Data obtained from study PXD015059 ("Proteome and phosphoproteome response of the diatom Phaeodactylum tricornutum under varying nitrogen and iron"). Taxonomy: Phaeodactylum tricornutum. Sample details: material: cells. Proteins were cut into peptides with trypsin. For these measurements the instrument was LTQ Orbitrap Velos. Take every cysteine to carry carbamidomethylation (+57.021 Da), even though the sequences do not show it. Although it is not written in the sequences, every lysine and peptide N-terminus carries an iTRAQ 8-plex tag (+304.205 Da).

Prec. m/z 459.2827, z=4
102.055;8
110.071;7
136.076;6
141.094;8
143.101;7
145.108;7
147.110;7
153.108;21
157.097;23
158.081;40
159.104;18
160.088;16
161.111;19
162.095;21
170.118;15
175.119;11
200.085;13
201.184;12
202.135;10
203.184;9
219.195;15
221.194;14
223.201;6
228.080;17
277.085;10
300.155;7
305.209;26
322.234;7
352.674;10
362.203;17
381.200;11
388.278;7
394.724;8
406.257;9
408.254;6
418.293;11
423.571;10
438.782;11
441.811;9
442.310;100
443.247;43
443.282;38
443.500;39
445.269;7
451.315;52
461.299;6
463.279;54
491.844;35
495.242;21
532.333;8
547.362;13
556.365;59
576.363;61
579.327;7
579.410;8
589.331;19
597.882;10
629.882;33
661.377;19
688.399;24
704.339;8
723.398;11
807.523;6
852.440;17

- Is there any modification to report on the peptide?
  Reportable modification: yes; oxidation on M4.

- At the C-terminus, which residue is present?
  K, that is, lysine.

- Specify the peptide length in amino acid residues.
  Its length is 8 residues.

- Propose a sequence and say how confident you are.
  TGLM[+15.9949]EVKK
Estimated confidence: almost certain, 99%
Competing matches: none

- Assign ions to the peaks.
  y2++ = 442.31; b3 = 576.36; y4++ = 556.37; b2 = 463.28; y1 = 451.32; precursor-CH4SO++++ = 443.28; y3++ = 491.84; y5++ = 629.88; tag ion = 305.21; b5 = 852.44; y4-H2O++ = 547.36; b4 = 723.40; y5-CH4SO++ = 597.88; b1 = 406.26; imm. E = 102.06; b2-H2O = 445.27

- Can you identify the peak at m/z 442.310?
  m/z 442.310 = y2++; the last 2 residues (KK), charge 2+.

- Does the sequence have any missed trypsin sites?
  1 missed, following K7.

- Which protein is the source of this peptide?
  Importin subunit beta-1/Transportin-1-like TPR repeats domain-containing protein (PTTT1_LOCUS33921, A0A8J9SD51), residues 365 to 372.

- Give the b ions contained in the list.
  b1, b2, b3, b4 and b5.